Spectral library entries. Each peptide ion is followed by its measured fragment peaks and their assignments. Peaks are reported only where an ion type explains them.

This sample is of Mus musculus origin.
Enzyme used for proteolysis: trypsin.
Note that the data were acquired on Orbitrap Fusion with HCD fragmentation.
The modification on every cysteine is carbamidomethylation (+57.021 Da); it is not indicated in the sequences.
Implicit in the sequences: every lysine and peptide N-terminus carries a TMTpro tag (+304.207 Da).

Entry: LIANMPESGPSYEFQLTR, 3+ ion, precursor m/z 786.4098
m=104.053 i=22 "imm M"
m=120.081 i=10 "imm F"
m=136.076 i=6 "imm Y"
m=155.082 i=5 "internal-GP"
m=175.119 i=14 "y1"
m=185.092 i=7 "internal-PS"
m=199.108 i=16 "internal-PE-CO"
m=227.103 i=20 "internal-PE"
m=276.167 i=5 "y2"
m=296.125 i=9 "internal-PES-H2O"
m=305.216 i=15 "cleaved tag"
m=314.135 i=6 "internal-PES"
m=389.251 i=7 "y3"
m=390.304 i=12 "a1"
m=418.300 i=38 "b1"
m=517.311 i=5 "y4"
m=531.384 i=37 "b2"
m=570.789 i=8 "y9^2+"
m=602.421 i=31 "b3"
m=664.379 i=22 "y5"
m=688.469 i=11 "a4"
m=716.465 i=100 "b4"
m=746.855 i=5 "y13-H2O^2+"
m=793.422 i=19 "y6"
m=819.511 i=10 "a5"
m=847.505 i=47 "b5"
m=956.486 i=16 "y7"
m=1043.520 i=24 "y8"
m=1140.572 i=49 "y9"
m=1197.594 i=37 "y10"
m=1284.625 i=35 "y11"
m=1395.662 i=6 "y12-H2O"
m=1413.666 i=14 "y12"
m=1492.700 i=5 "y13-H2O"
m=1510.720 i=28 "y13"
Conf.: 99%

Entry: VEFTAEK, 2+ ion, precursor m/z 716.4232
m=305.215 i=34 "cleaved tag"
m=376.289 i=23 "a1"
m=404.285 i=56 "b1"
m=451.322 i=100 "y1"
m=533.327 i=47 "b2"
m=580.363 i=24 "y2"
m=651.401 i=19 "y3"
m=652.401 i=19 "a3"
m=680.397 i=45 "b3"
m=752.448 i=28 "y4"
m=781.447 i=19 "b4"
m=834.472 i=15 "b5-H2O"
m=852.478 i=38 "b5"
m=899.516 i=32 "y5"
m=981.525 i=51 "b6"
m=1028.562 i=43 "y6"
Conf.: 99%